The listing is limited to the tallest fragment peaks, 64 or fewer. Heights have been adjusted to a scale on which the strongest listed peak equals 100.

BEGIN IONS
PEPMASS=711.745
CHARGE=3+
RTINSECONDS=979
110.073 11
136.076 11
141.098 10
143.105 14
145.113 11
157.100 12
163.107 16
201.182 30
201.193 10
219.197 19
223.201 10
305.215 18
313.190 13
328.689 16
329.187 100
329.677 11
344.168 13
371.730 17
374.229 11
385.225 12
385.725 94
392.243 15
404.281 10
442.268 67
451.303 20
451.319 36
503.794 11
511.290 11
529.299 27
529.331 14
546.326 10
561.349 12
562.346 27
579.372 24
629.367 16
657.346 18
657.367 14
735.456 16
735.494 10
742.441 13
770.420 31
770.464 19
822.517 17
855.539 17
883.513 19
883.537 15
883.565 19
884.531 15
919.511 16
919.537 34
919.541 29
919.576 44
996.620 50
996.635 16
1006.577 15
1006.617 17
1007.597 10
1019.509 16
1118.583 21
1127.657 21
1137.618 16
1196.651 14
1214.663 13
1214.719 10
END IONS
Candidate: [iTRAQ8plex]-SHQLILMSPSGVQK[iTRAQ8plex] - 99%
Modifications: an iTRAQ 8-plex tag on the N-terminus and an iTRAQ 8-plex tag on K14
Calculated monoisotopic mass: 2132.2237 Da
Matched intensity: 47%
Cleavages seen: 11 of 13
Organism: Arachis hypogaea
Measured neutral mass: 2132.213 Da
Order not fixed by the main ion series: P9-S10, G11-V12
Ion assignments: 110.07 H immonium | 329.19 b3++ | 385.73 b4++ | 392.24 b1 | 442.27 b5++ | 451.32 y1 | 503.79 y7++ | 511.29 b2-H2O | 529.30 b2 | 562.35 y2-NH3 | 579.37 y2 | 629.37 a3 | 657.37 b3 | 735.46 y4 | 883.54 b5 | 919.54 y6 | 996.62 b6 | 1006.58 y7 | 1127.66 b7 | 1137.62 y8 | 1214.66 b8

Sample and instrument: The origin of the sample is Arachis hypogaea. Enzyme: trypsin. Acquisition instrument: TripleTOF 5600.